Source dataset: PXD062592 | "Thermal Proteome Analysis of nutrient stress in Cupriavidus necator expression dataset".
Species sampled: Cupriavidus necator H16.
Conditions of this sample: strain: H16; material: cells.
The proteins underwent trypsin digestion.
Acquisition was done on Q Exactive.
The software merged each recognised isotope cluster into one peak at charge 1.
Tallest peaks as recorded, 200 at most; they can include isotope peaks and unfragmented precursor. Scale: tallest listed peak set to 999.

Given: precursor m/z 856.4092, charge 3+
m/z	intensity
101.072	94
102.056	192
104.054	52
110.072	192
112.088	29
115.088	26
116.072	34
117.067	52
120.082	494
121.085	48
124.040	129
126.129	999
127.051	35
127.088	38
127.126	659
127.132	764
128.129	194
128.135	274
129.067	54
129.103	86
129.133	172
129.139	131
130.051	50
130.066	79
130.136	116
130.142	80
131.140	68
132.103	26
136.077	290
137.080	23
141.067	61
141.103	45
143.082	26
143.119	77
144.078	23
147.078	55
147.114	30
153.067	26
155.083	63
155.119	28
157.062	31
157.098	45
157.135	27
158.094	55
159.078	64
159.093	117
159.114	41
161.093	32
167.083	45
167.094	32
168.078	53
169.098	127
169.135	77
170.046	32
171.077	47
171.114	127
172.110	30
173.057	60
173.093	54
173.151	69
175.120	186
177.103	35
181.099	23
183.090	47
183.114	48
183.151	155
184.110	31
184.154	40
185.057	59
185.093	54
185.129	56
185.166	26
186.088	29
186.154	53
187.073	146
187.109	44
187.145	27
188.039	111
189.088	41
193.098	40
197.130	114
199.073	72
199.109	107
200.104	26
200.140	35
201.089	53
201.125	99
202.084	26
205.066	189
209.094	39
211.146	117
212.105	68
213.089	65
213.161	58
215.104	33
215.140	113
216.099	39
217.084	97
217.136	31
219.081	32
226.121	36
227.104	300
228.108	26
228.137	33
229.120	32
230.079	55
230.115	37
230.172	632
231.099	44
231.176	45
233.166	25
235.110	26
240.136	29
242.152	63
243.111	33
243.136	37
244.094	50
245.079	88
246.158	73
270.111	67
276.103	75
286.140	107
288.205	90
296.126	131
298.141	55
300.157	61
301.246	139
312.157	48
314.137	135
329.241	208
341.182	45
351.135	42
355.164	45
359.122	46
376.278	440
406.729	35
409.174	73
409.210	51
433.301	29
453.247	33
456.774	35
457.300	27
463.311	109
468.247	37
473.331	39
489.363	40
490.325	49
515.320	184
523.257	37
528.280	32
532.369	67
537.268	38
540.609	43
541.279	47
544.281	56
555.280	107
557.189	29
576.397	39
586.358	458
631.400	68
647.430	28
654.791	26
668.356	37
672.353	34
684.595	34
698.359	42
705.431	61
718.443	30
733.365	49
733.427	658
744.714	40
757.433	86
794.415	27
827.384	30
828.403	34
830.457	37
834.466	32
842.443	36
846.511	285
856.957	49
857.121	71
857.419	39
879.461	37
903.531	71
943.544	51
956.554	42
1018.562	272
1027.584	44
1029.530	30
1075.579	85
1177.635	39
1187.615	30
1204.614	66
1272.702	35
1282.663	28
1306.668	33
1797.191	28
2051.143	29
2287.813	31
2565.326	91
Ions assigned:
147.078,y2 +AG
351.135,y4 +GM[+15.9949]
329.241,b1 +[+229.1629]-V
515.320,b2 +W
586.358,b3 +A
733.427,b4 +F
846.511,b5 +L
903.531,b6 +G
1018.562,b7 +D
1075.579,b8 +G
1204.614,b9 +E
129.067,y2-H2O
230.115,y3-CH4SO
276.103,y3-H2O
528.280,y7-CH4SO
301.246,a1
705.431,a4
230.079,int. GDG
242.152,int. LGA
286.140,int. LGD
296.126,int. PES-H2O
314.137,int. PES
359.122,int. GDGE
555.280,int. PESLGA
102.056,imm(E)
104.054,imm(M)
120.082,imm(F)
159.093,imm(W)
230.172,tag ion
126.129,tag reporter
127.126,tag reporter
127.132,tag reporter
128.129,tag reporter
128.135,tag reporter
129.133,tag reporter
129.139,tag reporter
130.136,tag reporter
130.142,tag reporter
131.140,tag reporter
121.085,imm(F) M+1
231.176,tag ion M+1
Best candidate: [+229.1629]-VWAFLGDGETDEPESLGAIGM[+15.9949]AG
Certainty: 95%
Other possibilities: none in contention
Modified residues: a TMT 6/10/11-plex tag on the N-terminus and oxidation on M21 | Calculated mass: 2566.2100 Da | Error: -1.7 ppm | Explained intensity: 48% | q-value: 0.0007 | Protein: Pyruvate dehydrogenase E1 component (pdhA, Q59097) | Protein's organism: Cupriavidus necator | Precursor neutral mass: 2566.206 Da | Specificity: one end was not made by the enzyme